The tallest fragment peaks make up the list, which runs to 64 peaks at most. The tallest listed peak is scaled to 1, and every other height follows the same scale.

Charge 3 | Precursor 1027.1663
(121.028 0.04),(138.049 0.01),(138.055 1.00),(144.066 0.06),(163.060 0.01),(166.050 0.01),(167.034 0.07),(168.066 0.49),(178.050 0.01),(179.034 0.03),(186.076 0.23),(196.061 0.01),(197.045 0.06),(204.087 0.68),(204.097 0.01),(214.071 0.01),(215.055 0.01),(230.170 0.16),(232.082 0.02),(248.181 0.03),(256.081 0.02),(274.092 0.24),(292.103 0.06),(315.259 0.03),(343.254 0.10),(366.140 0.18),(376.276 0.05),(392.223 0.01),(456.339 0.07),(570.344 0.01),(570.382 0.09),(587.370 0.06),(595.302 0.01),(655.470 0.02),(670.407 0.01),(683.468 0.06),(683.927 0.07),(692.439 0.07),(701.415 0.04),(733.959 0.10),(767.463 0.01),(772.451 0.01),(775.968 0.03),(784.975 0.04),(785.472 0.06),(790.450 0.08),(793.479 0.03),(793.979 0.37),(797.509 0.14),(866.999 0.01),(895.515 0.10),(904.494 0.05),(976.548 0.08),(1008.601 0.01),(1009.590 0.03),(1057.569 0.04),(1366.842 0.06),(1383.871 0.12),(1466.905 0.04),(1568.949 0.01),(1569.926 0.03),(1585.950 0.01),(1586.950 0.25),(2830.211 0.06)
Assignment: (tmt)-LLNINPN(HexNAc3Hex4Fuc1NeuAc1)K(tmt) selected as M+1 - 90%
Mods: a TMT 6/10/11-plex tag on the N-terminus, an N-glycan of composition HexNAc3Hex4Fuc1NeuAc1 on N7 and a TMT 6/10/11-plex tag on K8 | Calculated monoisotopic mass: 3077.4679 Da | Intensity explained: 81% | Source protein: Lysosome-associated membrane glycoprotein 1 (LAMP1, P11279) | Position in protein: 255-262 | Species: Homo sapiens | Order not shown by the fragments: P6-N7
Annotation: 376.276 y1 | 587.370 y3 | 701.415 y4 | 343.254 b1 | 456.339 b2 | 570.382 b3 | 683.468 b4 | 797.509 b5 | 1008.601 b7 | 570.344 y3-NH3 | 315.259 a1 | 655.470 a4 | 138.055 ox HexNAc fragment | 144.066 ox HexNAc fragment | 168.066 ox HexNAc-2H2O | 186.076 ox HexNAc-H2O | 204.087 ox HexNAc | 274.092 ox NeuAc-H2O | 292.103 ox NeuAc | 366.140 ox HexHexNAc | 692.439 Y0++ | 793.979 Y1++ | 895.515 Y2++ | 976.548 Y3++ | 1057.569 Y4++ | 1383.871 Y0 | 1586.950 Y1 | 230.170 intact tag

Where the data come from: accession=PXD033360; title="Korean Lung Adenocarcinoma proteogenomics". Derived from Homo sapiens. Sample conditions: material: lung tissue; clinical group: never-smoker lung adenocarcinoma without EGFR or ALK alteration; extract: tryptic peptides, high-pH reversed-phase fraction, global proteome; fraction: 17. The proteins had been digested by trypsin. Instrument: Q Exactive (fragmentation by HCD).